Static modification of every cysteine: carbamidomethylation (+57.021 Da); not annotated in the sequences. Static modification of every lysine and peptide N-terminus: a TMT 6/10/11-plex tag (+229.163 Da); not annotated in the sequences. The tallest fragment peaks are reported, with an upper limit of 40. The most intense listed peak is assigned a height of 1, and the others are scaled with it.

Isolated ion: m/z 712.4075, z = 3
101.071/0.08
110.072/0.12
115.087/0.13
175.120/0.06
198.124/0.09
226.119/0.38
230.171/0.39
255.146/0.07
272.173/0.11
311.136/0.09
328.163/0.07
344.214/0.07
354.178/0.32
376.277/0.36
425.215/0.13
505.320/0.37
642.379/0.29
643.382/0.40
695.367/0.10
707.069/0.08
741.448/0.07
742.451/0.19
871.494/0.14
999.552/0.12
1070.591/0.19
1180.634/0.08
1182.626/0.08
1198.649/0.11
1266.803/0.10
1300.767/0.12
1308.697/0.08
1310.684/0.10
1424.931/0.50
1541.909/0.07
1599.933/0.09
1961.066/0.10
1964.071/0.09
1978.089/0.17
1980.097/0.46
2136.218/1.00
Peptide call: NQTLQKEIQGHQPR (90%)
Mods: only the fixed ones; Elemental formula: C86[13C]8H157N27[15N]2O27; Calculated monoisotopic mass: 2134.2013 Da; Share of listed intensity explained: 18%; Protein: Spectrin beta chain, non-erythrocytic 1 (SPTBN1, Q01082); Species: Homo sapiens; Neutral mass: 2134.201 Da; Order taken from the database: Q2-E7, I8-Q9, G10-Q12
Assigned peaks: 175.120 -> y1, 272.173 -> y2, 344.214 -> b1, 1300.767 -> b7, 1541.909 -> b9, 255.146 -> y2-NH3, 642.379 -> b7-NH3++, 101.071 -> imm. Q, 110.072 -> imm. H, 230.171 -> cleaved tag

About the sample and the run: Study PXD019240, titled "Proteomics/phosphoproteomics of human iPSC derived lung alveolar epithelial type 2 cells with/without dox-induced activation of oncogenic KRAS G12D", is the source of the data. The sample originates from Homo sapiens. Sample details: strain: iPSC line with NKX2-1 GFP and SFTPC tdTomato reporters; material: iPSC-derived alveolar epithelial type 2 cells; genotype: doxycycline-inducible KRAS G12D in AAVS1; extract: whole proteome; tmt mix: doxycycline vs vehicle. Digestion enzyme: trypsin. Instrument | Q Exactive HF-X. The peak lists were processed by MaxQuant, which moves fragments of known charge to their 1+ m/z.